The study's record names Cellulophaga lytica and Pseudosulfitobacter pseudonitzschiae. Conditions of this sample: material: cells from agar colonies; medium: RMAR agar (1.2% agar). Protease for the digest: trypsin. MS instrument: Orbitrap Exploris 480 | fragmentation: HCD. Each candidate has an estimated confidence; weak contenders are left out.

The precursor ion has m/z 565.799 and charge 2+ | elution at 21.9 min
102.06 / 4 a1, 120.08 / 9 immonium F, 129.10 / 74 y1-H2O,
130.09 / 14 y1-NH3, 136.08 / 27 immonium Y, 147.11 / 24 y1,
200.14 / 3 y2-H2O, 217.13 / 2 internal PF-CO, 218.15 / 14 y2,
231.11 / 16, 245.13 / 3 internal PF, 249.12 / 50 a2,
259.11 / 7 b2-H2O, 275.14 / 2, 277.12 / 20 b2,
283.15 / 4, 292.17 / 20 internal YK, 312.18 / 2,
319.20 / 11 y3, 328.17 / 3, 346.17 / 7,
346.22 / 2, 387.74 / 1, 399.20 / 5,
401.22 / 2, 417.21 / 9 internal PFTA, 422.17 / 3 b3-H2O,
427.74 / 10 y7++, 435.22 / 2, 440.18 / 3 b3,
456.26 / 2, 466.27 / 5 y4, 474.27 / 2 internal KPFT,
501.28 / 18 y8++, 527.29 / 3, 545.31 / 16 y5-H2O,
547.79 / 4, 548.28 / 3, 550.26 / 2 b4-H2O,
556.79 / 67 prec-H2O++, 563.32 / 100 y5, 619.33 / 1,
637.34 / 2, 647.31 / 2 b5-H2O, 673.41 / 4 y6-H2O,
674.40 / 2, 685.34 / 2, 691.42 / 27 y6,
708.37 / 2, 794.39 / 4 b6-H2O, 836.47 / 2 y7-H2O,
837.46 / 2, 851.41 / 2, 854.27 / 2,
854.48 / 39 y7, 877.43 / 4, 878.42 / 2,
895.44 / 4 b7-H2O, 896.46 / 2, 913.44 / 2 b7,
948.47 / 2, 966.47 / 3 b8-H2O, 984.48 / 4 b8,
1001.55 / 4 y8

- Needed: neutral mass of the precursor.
  1129.583 Da [(m/z − 1.00728) × 2].

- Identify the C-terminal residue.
  K, lysine.

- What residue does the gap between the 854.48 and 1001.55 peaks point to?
  Between the peaks lies a gap of 147.07, matching phenylalanine (F), for which the residue mass is 147.07.

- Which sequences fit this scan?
    EFYKPFTAK (very strong, 99%)

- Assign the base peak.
  The ion observed at m/z 563.32 is y5. It represents the last 5 residues (PFTAK), charge 1+.

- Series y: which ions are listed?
  y1, y2, y3, y4, y5, y6, y7 and y8.

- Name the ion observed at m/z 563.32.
  The ion observed at m/z 563.32 is y5. It represents the last 5 residues (PFTAK), charge 1+.

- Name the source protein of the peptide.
  Amidophosphoribosyltransferase (Celly_1248, F0RGP7, Cellulophaga lytica), residues 553 to 561.